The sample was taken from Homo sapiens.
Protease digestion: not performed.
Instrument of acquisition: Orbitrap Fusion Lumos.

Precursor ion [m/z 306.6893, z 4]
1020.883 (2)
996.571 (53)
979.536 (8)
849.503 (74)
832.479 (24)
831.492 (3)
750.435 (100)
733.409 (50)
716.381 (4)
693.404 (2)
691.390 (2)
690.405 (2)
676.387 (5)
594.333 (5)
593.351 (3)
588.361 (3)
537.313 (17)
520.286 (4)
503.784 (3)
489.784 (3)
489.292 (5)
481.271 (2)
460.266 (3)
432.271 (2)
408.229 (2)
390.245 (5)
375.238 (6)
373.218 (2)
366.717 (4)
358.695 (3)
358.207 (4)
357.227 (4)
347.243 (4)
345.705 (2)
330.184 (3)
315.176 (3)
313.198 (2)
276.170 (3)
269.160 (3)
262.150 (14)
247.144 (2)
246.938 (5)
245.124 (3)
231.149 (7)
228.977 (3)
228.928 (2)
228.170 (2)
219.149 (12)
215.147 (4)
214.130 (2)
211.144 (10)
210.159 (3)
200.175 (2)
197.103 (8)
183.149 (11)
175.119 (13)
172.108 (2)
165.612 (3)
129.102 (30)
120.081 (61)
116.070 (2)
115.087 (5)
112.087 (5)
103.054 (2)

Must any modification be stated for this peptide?
No, there is none to report.

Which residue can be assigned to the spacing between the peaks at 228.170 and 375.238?
Gap: 147.068 | Match: phenylalanine (F) | Residue mass: 147.068

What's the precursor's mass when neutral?
1222.728 Da, calculated as (m/z − 1.00728) × 4.

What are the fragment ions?
175.119 is y1 +R, 262.150 is y2 +S, 390.245 is y3 +K, 537.313 is y4 +F, 269.160 is y4²⁺, 750.435 is y6 +GR, 849.503 is y7 +V, 996.571 is y8 +F, 228.170 is b2 +KV, 375.238 is b3 +F, 245.124 is y2-NH3, 373.218 is y3-NH3, 520.286 is y4-NH3, 676.387 is y5-NH3, 733.409 is y6-NH3, 366.717 is y6-H2O²⁺, 831.492 is y7-H2O, 832.479 is y7-NH3, 979.536 is y8-NH3, 489.784 is y8-H2O²⁺, 210.159 is b2-H2O, 211.144 is b2-NH3, 357.227 is b3-H2O, 358.207 is b3-NH3, 200.175 is a2, 347.243 is a3, 214.130 is internal GR, 219.149 is internal VF-CO, 247.144 is internal VF, 276.170 is internal FK, 313.198 is internal VGR, 432.271 is internal RFK, 460.266 is internal FVGR, 489.292 is internal GRFK, 112.087 is immonium R-NH3, 120.081 is immonium F

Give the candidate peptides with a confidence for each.
KVFVGRFKSR 99%

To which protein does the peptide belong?
Polyadenylate-binding protein 1 (PABPC1, P11940), residues 167 to 176 (shared; other genes: 1).

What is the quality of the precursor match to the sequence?
The deviation from the calculated m/z of 306.6897 is -1.4 ppm.

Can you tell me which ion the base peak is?
At m/z 750.435 the ion is y6, which denotes the last 6 residues (GRFKSR), charge 1+.